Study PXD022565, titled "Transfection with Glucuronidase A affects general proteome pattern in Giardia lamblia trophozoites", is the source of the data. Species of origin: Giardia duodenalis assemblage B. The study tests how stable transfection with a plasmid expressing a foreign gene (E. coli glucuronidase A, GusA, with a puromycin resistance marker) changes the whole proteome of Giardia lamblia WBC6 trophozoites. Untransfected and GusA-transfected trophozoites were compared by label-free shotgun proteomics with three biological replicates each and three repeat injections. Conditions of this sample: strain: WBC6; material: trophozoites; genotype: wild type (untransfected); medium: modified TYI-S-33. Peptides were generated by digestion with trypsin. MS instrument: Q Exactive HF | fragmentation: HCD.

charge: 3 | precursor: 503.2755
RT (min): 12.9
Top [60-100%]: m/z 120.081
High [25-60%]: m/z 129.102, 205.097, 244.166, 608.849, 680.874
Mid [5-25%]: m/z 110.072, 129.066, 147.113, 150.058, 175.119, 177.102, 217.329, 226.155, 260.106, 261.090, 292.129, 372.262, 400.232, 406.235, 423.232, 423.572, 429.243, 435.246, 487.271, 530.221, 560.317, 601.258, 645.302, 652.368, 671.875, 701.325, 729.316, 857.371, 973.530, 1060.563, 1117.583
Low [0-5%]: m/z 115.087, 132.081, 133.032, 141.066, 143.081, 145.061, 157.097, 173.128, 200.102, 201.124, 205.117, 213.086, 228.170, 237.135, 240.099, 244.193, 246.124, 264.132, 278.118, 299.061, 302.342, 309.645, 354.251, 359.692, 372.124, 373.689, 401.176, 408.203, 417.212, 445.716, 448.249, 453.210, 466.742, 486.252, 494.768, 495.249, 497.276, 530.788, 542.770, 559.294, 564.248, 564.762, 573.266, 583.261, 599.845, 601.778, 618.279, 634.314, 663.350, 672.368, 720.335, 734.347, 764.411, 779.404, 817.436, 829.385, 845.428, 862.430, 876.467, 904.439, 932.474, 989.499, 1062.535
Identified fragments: y1+ +K 147.113, y2+ +P 244.166, y3+ +K 372.262, y10++ 560.317, y11++ +P 608.849, y11+++ 406.235, y12++ +S 652.368, y12+++ 435.246, y13++ +G 680.874, b2+ +FG 205.097, b3+ +S 292.129, y1-H2O+ 129.102, y2-H2O+ 226.155, y3-H2O+ 354.251, y11-H2O++ 599.845, y13-H2O++ 671.875, y13-NH3++ 672.368, a2+ 177.102, a3+ 264.132, prec-H2O+++ 497.276, internal-GS 145.061, internal-VK 228.170, internal-HV 237.135, imm. H 110.072, imm. F 120.081
Sequences that fit:
- FGSPGRPNSHVKPK (high, 99%)
Formula: C67H106N22O18; Theoretical neutral mass: 1506.8055 Da; Bonds covered: 7 of 13; Measured neutral mass: 1506.805 Da; Order taken from the database: G5-V11
Probable second peptide in the scan: REDEAQQM, 2+, precursor 503.72. Ions: y1+ 150.058, y2+ 278.118, b3+ 401.176, b4+ 530.221, b5+ 601.258, b6+ 729.316, b7+ 857.371